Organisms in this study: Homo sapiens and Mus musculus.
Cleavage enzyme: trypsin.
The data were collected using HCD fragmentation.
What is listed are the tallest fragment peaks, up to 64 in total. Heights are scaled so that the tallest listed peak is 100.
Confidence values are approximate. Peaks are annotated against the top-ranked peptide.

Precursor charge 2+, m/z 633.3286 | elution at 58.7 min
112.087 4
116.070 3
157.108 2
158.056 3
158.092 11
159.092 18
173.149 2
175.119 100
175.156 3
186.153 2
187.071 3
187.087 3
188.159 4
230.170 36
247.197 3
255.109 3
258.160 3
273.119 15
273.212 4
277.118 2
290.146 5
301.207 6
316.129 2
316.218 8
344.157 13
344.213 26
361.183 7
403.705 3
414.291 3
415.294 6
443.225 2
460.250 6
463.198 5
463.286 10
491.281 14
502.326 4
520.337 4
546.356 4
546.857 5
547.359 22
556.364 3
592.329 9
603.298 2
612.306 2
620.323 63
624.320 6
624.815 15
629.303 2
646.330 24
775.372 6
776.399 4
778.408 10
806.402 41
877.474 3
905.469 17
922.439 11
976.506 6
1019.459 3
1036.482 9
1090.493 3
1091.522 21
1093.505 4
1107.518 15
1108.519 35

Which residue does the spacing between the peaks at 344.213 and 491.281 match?
gap=147.068; residue=phenylalanine (F); residue mass=147.068

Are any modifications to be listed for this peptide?
Yes. Mods: a TMT 6/10/11-plex tag on the N-terminus.

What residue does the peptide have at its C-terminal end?
Arginine, symbol R.

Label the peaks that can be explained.
175.119 y1, 290.146 y2, 361.183 y3, 460.250 y4, 646.330 y5, 775.372 y6, 922.439 y7, 344.213 b1, 491.281 b2, 620.323 b3, 806.402 b4, 905.469 b5, 976.506 b6, 157.108 y1-H2O, 158.092 y1-NH3, 273.119 y2-NH3, 344.157 y3-NH3, 443.225 y4-NH3, 629.303 y5-NH3, 603.298 b3-NH3, 316.218 a1, 463.286 a2, 592.329 a3, 778.408 a4, 877.474 a5, 624.320 prec-H2O++, 624.815 prec-NH3++, 187.071 AD internal, 277.118 FE internal, 316.129 EW internal, 463.198 FEW internal, 112.087 imm. R-NH3, 159.092 imm. W, 230.170 tag ion

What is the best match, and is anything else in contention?
1) [+229.1629]-NFEWVADR [0.99]

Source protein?
Bifunctional phosphoribosylaminoimidazole carboxylase/phosphoribosylaminoimidazole succinocarboxamide synthetase (Paics, Q9DCL9, Mus musculus), residues 248 to 255.